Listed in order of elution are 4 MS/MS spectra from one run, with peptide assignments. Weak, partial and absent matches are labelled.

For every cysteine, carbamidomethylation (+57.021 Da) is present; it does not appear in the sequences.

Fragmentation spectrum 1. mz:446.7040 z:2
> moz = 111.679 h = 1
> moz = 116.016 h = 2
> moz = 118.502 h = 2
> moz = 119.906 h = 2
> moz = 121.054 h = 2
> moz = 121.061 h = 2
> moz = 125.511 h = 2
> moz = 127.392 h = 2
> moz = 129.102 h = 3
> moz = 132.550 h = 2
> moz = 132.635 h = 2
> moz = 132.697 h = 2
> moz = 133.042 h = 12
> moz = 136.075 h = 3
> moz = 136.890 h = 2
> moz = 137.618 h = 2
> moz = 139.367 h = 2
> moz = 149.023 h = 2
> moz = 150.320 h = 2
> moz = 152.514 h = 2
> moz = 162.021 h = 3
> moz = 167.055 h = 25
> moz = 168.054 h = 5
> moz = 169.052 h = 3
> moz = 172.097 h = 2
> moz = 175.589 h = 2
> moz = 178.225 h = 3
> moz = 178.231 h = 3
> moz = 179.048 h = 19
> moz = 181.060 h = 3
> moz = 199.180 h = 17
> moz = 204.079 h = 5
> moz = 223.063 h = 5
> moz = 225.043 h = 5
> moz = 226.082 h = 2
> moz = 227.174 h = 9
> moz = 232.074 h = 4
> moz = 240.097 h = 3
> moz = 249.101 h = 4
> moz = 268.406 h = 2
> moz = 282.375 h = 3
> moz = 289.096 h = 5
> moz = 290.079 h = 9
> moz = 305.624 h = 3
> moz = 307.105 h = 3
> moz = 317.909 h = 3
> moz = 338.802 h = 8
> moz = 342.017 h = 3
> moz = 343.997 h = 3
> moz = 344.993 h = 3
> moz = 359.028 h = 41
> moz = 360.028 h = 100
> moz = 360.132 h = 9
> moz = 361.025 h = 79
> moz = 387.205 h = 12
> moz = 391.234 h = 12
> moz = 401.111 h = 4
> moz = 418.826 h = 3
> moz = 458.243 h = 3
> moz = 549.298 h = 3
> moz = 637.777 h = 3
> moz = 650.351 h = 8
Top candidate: IICAQQC, 65%
Annotation: immonium C(cam) 133.042, y1+ 179.048, a2+ 199.180, b2+ 227.174, y2-H2O+ 289.096, y2-NH3+ 290.079, y2+ 307.105, b3+ 387.205, b4+ 458.243

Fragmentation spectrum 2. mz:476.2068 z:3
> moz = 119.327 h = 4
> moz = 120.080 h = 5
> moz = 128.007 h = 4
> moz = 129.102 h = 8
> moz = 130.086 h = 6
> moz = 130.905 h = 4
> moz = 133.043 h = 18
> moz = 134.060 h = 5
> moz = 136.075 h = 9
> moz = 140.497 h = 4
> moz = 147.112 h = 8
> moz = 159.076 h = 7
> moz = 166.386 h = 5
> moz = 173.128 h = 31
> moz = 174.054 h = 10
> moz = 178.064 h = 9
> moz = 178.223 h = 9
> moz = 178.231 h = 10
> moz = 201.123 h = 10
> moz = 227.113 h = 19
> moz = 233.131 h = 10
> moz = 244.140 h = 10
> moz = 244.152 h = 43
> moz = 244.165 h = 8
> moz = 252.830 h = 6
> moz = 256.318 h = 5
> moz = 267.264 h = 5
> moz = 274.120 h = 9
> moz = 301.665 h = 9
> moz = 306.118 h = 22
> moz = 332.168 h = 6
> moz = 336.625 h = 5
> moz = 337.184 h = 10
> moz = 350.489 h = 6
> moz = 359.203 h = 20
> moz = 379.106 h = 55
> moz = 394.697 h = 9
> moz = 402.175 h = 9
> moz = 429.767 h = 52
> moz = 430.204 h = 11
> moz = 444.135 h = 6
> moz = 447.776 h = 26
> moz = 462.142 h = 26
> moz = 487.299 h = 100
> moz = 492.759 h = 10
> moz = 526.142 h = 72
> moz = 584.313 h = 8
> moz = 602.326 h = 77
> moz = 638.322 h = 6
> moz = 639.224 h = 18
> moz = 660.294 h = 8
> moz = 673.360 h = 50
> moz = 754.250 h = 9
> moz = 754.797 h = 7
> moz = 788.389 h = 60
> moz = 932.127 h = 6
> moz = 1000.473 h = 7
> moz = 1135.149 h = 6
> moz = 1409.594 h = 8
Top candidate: CW(diox)M(ox)IDADSRPK, 90%
Modified residues: dioxidation on W2 and oxidation on M3 | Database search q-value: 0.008
Annotation: y1-H2O+ 129.102, y1-NH3+ 130.086, a1+ 133.043, y1+ 147.112, int SR 244.140, y4++ 244.152, y2+ 244.165, y5++ 301.665, y6++ 337.184, b2+ 379.106, y7++ 394.697, int ADSR 430.204, b3-CH4SO+ 462.142, y4+ 487.299, b3+ 526.142, y5-H2O+ 584.313, y5+ 602.326, b4+ 639.224, y6+ 673.360, b5+ 754.250, y7+ 788.389

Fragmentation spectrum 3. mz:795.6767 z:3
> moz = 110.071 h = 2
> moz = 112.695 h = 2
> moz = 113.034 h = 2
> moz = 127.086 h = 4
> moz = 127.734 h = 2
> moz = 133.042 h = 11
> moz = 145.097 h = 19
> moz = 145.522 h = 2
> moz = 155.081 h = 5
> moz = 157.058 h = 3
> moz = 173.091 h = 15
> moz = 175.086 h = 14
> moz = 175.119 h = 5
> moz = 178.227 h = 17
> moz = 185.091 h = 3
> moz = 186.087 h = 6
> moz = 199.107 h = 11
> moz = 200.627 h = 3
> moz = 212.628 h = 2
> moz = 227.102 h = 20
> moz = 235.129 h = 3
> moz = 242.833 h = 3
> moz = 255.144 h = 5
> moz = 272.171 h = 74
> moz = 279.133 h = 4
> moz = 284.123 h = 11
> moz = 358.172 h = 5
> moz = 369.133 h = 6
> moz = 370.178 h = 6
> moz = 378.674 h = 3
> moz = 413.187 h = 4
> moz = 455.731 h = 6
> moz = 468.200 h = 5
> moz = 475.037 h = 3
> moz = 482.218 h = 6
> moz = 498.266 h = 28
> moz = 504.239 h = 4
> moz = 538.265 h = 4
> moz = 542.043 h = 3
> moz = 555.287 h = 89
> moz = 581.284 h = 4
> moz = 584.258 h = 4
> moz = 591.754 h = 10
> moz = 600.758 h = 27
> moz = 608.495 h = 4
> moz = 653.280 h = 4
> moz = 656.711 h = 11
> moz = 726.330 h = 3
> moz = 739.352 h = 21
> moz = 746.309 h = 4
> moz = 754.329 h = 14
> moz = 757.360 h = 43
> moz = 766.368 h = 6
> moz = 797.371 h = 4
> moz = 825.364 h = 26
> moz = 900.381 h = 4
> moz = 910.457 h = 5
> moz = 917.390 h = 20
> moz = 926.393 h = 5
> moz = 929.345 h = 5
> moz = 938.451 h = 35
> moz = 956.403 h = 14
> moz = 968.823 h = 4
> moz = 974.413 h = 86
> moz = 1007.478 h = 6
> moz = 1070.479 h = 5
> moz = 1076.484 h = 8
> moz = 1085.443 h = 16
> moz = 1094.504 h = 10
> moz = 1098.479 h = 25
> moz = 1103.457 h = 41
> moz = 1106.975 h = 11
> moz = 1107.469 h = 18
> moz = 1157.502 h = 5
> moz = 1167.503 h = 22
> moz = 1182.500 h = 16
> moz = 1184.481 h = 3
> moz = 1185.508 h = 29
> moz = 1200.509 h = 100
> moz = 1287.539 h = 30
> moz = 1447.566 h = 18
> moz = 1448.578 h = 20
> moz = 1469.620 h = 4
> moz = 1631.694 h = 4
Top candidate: ATGQVCHALCSPEGCW(ox)GPEPR, 90%
Modified residues: oxidation on W16 | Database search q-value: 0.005 | From protein: Epidermal growth factor receptor (EGFR, P00533) | Taxon: Homo sapiens
Annotation: immonium H 110.071, immonium C(cam) 133.042, a2+ 145.097, b2-H2O+ 155.081, b2+ 173.091, y1+ 175.119, int SP 185.091, int GQ 186.087, int PE-CO 199.107, int PE 227.102, y2-NH3+ 255.144, y2+ 272.171, int PEG 284.123, b4+ 358.172, int CHA 369.133, y6-H2O++ 370.178, b8++ 413.187, int VCHA 468.200, int CHAL 482.218, y4+ 498.266, y5-NH3+ 538.265, y5+ 555.287, b11-H2O++ 584.258, y10-H2O++ 591.754, y10++ 600.758, a7+ 726.330, y6-H2O+ 739.352, b7+ 754.329, y6+ 757.360, a8+ 797.371, b8+ 825.364, a9+ 910.457, y7+ 917.390, b9+ 938.451, y8-H2O+ 956.403, y8+ 974.413, a10+ 1070.479, y9-H2O+ 1085.443, b10+ 1098.479, y9+ 1103.457, y19++ 1106.975, y19++ iso1 1107.469, b11-H2O+ 1167.503, y10-H2O+ 1182.500, b11+ 1185.508, y10+ 1200.509, y11+ 1287.539, y12+ 1447.566, y12+ iso1 1448.578, y14+ 1631.694

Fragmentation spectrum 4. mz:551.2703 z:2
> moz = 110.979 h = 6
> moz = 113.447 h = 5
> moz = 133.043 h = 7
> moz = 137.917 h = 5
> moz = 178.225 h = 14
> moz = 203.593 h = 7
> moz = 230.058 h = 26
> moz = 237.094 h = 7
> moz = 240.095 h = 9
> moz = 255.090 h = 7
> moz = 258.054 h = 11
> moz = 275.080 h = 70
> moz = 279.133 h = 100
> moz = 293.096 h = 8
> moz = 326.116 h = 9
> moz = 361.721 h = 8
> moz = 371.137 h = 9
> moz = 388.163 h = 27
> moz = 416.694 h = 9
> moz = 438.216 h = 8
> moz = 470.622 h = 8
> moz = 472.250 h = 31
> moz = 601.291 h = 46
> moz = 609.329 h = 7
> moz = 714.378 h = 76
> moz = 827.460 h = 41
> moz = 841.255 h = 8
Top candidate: CNLLEGE(me)PR, 85%
Modified residues: methylation on E7 | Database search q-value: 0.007 | From protein: Epidermal growth factor receptor (EGFR, P00533) | Taxon: Homo sapiens
Annotation: a1+ 133.043, b2-NH3+ 258.054, b2+ 275.080, b3-NH3+ 371.137, b3+ 388.163, y4+ 472.250, y5+ 601.291, y6+ 714.378, y7+ 827.460

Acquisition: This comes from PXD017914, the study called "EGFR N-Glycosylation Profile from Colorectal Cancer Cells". Taxon: Homo sapiens. Sample details: material: EGFR immunoprecipitate from colorectal cancer cells (in-gel digest); extract: EGFR immunoprecipitation, ~170 kDa gel band. Peptides were generated by digestion with trypsin. The instrument was Orbitrap Fusion, and the fragmentation method was HCD.